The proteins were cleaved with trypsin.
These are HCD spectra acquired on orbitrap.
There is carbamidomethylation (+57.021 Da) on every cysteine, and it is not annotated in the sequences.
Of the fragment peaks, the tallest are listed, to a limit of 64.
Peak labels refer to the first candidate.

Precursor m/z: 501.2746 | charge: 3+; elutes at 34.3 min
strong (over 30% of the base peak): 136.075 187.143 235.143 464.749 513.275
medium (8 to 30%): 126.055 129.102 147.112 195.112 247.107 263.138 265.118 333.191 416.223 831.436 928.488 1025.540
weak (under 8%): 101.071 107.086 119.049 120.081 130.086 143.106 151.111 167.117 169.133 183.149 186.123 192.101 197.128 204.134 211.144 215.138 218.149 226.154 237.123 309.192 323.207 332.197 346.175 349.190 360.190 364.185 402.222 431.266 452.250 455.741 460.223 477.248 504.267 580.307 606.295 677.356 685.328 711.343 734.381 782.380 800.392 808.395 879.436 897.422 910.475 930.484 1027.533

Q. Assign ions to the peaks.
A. immonium Y at 136.08 | y(9)++ at 513.28 | y(8)++ at 464.75 | a(2) at 235.14 | internal TI-CO at 187.14 | y(9) at 1025.54 | y(7) at 831.44 | y(8) at 928.49 | y(7)++ at 416.22 | y(1)-H2O at 129.10 | y(1) at 147.11 | b(2) at 263.14 | internal YT-H2O at 247.11 | internal PP at 195.11 | internal YT at 265.12 | b(3)-H2O at 346.18 | y(1)-NH3 at 130.09 | internal TI at 215.14 | internal PP-CO at 167.12 | internal YT-CO at 237.12 | y(2) at 218.15 | b(3) at 364.19 | y(5) at 606.30 | immonium Q at 101.07 | y(6) at 734.38 | y(4) at 477.25 | internal PPKEQM at 711.34 | internal PK at 226.15 | internal PPK at 323.21 | internal IP-CO at 183.15 | internal PKEQMA at 685.33 | y(9)-H2O++ at 504.27 | y(3) at 349.19 | internal TI-H2O at 197.13 | y(4)-NH3 at 460.22 | y(8)-H2O++ at 455.74 | internal IP at 211.14 | internal PPKEQ at 580.31 | internal PPPKEQ at 677.36 | internal PPKE at 452.25 | y(8)-H2O at 910.48

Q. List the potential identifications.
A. VYTIPPPKEQMAK (near certain, 99%)